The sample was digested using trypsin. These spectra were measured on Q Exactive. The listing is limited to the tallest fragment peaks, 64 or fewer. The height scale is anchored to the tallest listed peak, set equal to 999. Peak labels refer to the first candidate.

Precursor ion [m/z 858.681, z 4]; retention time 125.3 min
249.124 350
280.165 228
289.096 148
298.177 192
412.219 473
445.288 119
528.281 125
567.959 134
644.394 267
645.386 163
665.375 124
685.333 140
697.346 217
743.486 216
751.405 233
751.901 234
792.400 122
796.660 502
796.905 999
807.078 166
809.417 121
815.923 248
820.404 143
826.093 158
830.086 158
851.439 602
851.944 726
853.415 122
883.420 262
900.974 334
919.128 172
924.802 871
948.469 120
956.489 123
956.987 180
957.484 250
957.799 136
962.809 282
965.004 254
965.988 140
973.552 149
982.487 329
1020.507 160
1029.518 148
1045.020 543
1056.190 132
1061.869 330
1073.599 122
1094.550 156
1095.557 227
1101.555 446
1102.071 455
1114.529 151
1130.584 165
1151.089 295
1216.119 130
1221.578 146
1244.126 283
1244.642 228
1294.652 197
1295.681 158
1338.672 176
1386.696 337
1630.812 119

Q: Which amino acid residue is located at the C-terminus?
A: Arginine, i.e. R.

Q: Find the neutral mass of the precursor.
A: Take the m/z, subtract 1.00728, multiply what remains by 4, and you get 3430.695 Da.

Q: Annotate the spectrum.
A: 445.288 is y4, 743.486 is y7, 665.375 is y12^2+, 751.405 is y14^2+, 815.923 is y15^2+, 851.439 is y16^2+, 567.959 is y16^3+, 900.974 is y17^2+, 965.004 is y18^2+, 1045.020 is y19^2+, 1101.555 is y20^2+, 1151.089 is y21^2+, 1244.126 is y23^2+, 1294.652 is y24^2+, 1386.696 is y26^2+, 924.802 is y26^3+, 962.809 is y27^3+, 1029.518 is y29^3+, 1061.869 is y30^3+, 249.124 is b2, 956.489 is y18-NH3^2+, 528.281 is b5-H2O, 280.165 is int PTV-H2O, 289.096 is int C(cam)Q, 298.177 is int PTV, 412.219 is int PTVN, 751.901 is y14^2+ isotope, 851.944 is y16^2+ isotope, 956.987 is y18-NH3^2+ isotope, 957.484 is y18-NH3^2+ 2nd isotope

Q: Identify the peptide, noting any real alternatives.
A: TFPTVNPSTGEVIC(cam)QVAEGDKEDVDKAVKAAR (confidence 99%)